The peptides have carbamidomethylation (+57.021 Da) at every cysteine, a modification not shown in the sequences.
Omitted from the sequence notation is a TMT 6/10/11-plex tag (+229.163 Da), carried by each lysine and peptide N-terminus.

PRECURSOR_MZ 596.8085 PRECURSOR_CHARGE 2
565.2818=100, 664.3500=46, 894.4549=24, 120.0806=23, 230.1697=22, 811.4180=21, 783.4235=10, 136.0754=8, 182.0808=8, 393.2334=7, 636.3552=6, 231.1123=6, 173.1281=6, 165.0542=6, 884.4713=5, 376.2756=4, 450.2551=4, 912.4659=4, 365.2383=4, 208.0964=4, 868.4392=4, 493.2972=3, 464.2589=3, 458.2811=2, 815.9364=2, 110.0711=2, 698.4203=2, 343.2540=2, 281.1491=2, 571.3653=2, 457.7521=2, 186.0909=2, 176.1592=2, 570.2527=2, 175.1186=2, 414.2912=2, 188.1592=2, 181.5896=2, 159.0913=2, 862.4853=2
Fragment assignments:
- F immonium, 120.0806
- Y immonium, 136.0754
- y1, 182.0808
- intact tag, 230.1697
- y2, 281.1491
- a1, 365.2383
- b1, 393.2334
- b2, 450.2551
- b3, 565.2818
- a4, 636.3552
- b4, 664.3500
- a5, 783.4235
- b5, 811.4180
- a6, 884.4713
- b6-H2O, 894.4549
- b6, 912.4659
Shortlist: {"YGDVFTVY": "99%"}
Elemental formula: C55[13C]4H82N9[15N]O16 | Precursor error: +0.8 ppm | Explained intensity: 82% | Backbone bonds with an ion: 7 of 7 | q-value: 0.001 | Neutral mass: 1191.602 Da | Order not fixed by the main ion series: none

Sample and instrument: Taxonomy: Sus scrofa domesticus. Recorded for this sample: material: lung tissue; tmt mix: control and hydrogen sulfide inhalation lung samples; fraction: fraction 4. enzyme=trypsin. Fragment spectra were generated by HCD and measured on Orbitrap Fusion Lumos.